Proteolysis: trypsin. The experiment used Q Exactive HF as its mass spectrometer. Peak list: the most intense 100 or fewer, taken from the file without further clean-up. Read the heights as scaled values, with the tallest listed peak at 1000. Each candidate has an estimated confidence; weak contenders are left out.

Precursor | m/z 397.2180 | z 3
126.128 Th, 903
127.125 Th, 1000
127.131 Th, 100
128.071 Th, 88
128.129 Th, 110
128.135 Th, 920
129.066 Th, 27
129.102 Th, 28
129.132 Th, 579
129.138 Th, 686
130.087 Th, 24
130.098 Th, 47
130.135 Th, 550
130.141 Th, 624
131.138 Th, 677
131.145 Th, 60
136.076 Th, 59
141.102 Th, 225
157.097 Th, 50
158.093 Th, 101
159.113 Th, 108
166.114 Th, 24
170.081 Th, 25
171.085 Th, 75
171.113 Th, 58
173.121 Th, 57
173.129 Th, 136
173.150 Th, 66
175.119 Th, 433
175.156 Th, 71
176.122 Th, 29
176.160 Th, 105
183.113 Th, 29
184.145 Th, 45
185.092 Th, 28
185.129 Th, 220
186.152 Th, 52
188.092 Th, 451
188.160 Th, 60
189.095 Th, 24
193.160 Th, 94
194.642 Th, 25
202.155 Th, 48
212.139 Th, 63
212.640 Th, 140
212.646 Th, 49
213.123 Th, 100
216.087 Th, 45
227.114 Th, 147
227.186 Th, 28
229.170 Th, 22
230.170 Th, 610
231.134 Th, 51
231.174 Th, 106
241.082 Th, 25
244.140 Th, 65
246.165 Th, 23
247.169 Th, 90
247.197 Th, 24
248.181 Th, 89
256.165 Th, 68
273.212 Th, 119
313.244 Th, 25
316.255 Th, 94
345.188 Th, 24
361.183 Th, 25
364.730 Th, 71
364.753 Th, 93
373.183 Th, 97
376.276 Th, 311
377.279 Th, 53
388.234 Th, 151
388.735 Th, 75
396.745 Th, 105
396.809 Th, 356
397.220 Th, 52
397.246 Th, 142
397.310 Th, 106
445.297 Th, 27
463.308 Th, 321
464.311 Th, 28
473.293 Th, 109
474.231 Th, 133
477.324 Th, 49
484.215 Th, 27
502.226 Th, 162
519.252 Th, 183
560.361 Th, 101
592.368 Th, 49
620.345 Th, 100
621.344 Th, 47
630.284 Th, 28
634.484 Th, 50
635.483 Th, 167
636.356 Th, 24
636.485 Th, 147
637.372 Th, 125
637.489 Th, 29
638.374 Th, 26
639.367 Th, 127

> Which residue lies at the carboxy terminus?
Lysine (K)

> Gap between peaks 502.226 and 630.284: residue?
Difference 128.058, in line with glutamine (Q) (residue mass 128.059).

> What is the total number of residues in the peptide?
Its length is 8 residues.

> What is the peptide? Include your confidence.
SREEQPSK(+229.16)
Est. probability: 99%

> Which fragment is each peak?
127.125 tag reporter; 128.135 tag reporter; 126.128 tag reporter; 129.138 tag reporter; 131.138 tag reporter; 130.141 tag reporter; 230.170 whole tag; 129.132 tag reporter; 130.135 tag reporter; 463.308 y2; 376.276 y1; 502.226 b4; 227.114 b2-NH3; 474.231 a4; 128.129 tag reporter; 231.174 whole tag 13C; 560.361 y3; 127.131 tag reporter; 373.183 b3; 244.140 b2; 131.145 tag reporter; 377.279 y1 13C; 397.220 precursor(3+); 630.284 b5; 464.311 y2 13C; 445.297 y2-H2O; 484.215 b4-H2O; 345.188 a3

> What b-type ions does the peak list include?
b2, b3, b4 and b5.